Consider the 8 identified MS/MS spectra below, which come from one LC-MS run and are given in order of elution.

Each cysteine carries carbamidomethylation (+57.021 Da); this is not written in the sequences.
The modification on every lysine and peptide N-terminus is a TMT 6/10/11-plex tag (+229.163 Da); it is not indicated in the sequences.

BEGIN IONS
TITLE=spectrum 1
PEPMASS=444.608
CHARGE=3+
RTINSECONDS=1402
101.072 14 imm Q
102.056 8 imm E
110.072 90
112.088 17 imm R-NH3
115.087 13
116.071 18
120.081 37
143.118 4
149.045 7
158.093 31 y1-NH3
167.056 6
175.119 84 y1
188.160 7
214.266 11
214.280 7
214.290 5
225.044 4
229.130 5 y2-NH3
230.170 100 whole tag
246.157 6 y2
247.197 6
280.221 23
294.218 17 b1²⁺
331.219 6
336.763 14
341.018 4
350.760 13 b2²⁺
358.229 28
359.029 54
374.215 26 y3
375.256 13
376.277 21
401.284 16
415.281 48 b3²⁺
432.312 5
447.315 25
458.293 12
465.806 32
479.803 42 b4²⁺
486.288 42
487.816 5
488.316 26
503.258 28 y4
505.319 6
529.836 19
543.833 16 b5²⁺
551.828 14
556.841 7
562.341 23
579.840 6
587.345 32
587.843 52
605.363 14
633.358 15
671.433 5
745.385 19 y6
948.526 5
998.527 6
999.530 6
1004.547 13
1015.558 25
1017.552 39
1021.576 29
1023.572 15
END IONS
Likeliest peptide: KLEEQAR, 0.99
Theoretical neutral mass: 1330.7974 Da | Share of listed intensity explained: 35% | Backbone bonds with an ion: 6 of 6 | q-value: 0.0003 | Source protein: Src substrate cortactin (Cttn, Q60598) | Residues: 390-396 | Protein's organism: Mus musculus | Precursor neutral mass: 1330.802 Da | Order taken from the database: none

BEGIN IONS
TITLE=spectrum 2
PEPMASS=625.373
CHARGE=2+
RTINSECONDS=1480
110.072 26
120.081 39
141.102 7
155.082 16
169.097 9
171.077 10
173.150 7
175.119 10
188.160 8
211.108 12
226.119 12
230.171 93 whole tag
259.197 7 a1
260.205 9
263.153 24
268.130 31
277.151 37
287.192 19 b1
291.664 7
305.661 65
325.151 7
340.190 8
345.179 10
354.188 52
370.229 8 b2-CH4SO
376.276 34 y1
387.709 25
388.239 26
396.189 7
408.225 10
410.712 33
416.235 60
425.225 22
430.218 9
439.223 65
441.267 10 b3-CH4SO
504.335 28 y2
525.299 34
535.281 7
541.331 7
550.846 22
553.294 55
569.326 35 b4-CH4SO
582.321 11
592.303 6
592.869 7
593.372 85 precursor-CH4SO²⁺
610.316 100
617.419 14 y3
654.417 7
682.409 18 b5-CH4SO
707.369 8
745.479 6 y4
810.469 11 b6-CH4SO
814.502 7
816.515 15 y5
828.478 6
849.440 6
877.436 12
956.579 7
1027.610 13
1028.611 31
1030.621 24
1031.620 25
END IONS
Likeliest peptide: GM(ox)AQIQK, 0.90
Theoretical neutral mass: 1248.7266 Da | Share of listed intensity explained: 27% | Backbone bonds with an ion: 6 of 6 | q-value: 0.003 | Precursor neutral mass: 1248.731 Da | Order taken from the database: none

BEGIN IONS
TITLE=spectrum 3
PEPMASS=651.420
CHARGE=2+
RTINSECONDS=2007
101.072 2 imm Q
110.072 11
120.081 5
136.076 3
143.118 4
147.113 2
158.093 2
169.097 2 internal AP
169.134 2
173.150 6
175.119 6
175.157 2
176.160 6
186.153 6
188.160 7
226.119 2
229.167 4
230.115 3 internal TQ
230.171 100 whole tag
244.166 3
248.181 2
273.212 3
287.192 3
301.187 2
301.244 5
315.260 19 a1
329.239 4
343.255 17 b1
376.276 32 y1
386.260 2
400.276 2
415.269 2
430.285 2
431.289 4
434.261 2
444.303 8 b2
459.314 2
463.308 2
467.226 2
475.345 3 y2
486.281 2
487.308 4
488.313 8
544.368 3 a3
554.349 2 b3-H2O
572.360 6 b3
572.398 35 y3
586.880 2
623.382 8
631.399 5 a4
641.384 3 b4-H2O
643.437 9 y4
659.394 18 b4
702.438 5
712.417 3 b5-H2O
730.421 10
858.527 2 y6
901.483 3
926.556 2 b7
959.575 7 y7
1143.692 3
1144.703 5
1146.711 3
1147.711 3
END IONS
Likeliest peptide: ITQSAPVK, 0.90
Theoretical neutral mass: 1300.8120 Da | Share of listed intensity explained: 63% | Backbone bonds with an ion: 7 of 7 | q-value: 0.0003 | Source protein: Transcriptional coactivator YAP1 (Yap1, P46938) | Residues: 258-265 | Protein's organism: Mus musculus | Precursor neutral mass: 1300.825 Da | Order taken from the database: none

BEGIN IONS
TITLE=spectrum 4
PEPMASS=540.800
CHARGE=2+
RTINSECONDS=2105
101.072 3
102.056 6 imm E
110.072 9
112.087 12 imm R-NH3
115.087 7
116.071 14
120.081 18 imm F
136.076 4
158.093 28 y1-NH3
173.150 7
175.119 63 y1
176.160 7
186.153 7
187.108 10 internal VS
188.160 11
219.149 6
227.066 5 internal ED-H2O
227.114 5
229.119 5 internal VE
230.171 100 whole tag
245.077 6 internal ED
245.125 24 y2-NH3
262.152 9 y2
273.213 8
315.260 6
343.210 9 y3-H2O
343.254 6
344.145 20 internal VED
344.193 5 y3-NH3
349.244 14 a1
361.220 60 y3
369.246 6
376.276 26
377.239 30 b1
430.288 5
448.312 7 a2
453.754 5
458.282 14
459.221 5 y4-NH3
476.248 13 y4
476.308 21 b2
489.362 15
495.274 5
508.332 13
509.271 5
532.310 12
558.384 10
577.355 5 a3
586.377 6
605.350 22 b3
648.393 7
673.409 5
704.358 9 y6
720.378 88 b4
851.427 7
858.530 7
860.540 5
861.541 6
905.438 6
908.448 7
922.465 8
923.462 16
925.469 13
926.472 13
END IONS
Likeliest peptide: FVEDVSR, 0.99
Theoretical neutral mass: 1079.5814 Da | Share of listed intensity explained: 65% | Backbone bonds with an ion: 6 of 6 | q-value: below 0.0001 | Source protein: Collagen alpha-2(VI) chain (Col6a2, Q02788) | Residues: 870-876 | Protein's organism: Mus musculus | Precursor neutral mass: 1079.585 Da | Order taken from the database: none

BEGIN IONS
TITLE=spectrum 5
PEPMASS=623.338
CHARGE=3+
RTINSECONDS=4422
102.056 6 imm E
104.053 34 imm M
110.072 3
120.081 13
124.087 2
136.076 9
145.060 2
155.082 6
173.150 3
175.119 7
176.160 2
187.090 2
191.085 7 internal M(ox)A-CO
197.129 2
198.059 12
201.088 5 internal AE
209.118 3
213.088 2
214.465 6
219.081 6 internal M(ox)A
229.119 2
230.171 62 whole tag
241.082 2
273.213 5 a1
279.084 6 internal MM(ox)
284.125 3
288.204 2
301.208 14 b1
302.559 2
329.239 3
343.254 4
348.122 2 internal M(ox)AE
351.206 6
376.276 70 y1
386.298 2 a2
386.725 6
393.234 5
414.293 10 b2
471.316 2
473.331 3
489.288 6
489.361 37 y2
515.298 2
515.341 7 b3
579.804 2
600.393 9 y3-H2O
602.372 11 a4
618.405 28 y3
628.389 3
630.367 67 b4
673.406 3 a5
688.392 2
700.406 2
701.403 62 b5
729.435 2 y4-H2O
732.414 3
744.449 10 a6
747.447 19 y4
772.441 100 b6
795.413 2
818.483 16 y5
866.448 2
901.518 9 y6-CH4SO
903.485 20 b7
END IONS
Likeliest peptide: AITDAAMM(ox)AEELK, 0.98
Theoretical neutral mass: 1866.9837 Da | Share of listed intensity explained: 82% | Backbone bonds with an ion: 12 of 12 | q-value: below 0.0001 | Precursor neutral mass: 1866.992 Da | Order taken from the database: none

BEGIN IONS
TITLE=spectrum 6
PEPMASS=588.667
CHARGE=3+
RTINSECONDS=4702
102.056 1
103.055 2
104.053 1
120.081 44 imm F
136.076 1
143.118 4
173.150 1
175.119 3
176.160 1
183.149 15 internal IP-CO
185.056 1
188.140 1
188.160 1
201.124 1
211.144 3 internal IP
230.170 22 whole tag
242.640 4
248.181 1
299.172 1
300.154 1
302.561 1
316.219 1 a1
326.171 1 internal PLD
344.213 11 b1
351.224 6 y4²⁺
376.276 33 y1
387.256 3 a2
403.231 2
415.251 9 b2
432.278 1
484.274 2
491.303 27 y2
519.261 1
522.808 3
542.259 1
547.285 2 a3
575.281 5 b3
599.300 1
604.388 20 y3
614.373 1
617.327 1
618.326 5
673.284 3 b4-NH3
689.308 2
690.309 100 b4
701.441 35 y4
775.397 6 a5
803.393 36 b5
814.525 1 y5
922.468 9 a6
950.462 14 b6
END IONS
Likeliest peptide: NACDLFIPLDK, 0.99
Theoretical neutral mass: 1762.9693 Da | Share of listed intensity explained: 89% | Backbone bonds with an ion: 10 of 10 | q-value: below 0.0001 | Source protein: Peroxisomal membrane protein 11B (Pex11b, Q9Z210) | Residues: 214-224 | Protein's organism: Mus musculus | Precursor neutral mass: 1762.979 Da | Order taken from the database: none

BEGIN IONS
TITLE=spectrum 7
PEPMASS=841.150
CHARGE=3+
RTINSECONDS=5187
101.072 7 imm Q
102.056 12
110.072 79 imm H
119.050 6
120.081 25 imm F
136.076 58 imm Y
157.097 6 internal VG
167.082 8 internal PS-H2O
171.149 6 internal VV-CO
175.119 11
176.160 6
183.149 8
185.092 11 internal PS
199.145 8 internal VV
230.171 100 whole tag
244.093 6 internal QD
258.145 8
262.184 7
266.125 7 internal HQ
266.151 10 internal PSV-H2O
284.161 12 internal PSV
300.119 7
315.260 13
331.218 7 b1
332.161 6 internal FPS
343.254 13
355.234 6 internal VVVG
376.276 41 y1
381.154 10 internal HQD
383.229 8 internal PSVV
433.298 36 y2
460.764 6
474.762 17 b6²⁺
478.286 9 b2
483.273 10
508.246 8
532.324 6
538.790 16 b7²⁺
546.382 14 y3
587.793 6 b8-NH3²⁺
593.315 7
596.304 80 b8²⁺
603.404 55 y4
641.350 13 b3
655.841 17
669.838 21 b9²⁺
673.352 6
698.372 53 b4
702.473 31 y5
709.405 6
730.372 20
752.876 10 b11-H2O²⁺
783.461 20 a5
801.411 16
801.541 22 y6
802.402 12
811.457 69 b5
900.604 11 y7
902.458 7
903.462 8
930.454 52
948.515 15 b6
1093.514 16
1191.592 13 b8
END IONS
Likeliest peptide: TFYGLHQDFPSVVVVGLGK, 0.99
Theoretical neutral mass: 2520.4146 Da | Share of listed intensity explained: 76% | Backbone bonds with an ion: 16 of 18 | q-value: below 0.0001 | Source protein: Cytosol aminopeptidase (Lap3, Q9CPY7) | Residues: 85-103 | Protein's organism: Mus musculus | Precursor neutral mass: 2520.428 Da | Order taken from the database: P10-V12

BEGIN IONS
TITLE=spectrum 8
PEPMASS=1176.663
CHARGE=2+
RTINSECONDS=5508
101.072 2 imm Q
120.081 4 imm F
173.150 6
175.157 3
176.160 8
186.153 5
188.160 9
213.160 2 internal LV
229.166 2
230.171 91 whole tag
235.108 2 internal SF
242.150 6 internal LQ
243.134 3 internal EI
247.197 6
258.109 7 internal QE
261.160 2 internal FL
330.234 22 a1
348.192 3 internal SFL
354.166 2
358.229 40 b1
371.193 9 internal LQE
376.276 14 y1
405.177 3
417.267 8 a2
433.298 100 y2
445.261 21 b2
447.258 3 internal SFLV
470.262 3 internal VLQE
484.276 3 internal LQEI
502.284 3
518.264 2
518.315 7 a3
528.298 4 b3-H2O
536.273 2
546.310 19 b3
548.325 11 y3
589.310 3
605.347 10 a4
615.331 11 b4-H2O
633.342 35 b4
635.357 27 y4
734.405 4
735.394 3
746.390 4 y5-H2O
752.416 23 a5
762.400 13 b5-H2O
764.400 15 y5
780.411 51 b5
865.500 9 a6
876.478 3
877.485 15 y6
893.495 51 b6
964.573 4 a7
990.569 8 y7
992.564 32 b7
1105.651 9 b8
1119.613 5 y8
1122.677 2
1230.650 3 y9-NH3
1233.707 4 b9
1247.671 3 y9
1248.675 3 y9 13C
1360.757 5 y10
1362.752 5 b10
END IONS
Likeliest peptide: QSTSFLVLQEILESDGK, 0.99
Theoretical neutral mass: 2351.2990 Da | Share of listed intensity explained: 91% | Backbone bonds with an ion: 16 of 16 | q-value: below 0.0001 | Source protein: PDZ and LIM domain protein 1 (Pdlim1, O70400) | Residues: 210-226 | Protein's organism: Mus musculus | Precursor neutral mass: 2351.311 Da | Order taken from the database: none

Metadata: Material from Mus musculus was analysed. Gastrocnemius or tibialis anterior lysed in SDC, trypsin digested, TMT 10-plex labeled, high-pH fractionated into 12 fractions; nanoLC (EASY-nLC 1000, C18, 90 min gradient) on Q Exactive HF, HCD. Conditions of this sample: material: skeletal muscle. Enzyme used for proteolysis: trypsin. Spectra from Q Exactive HF.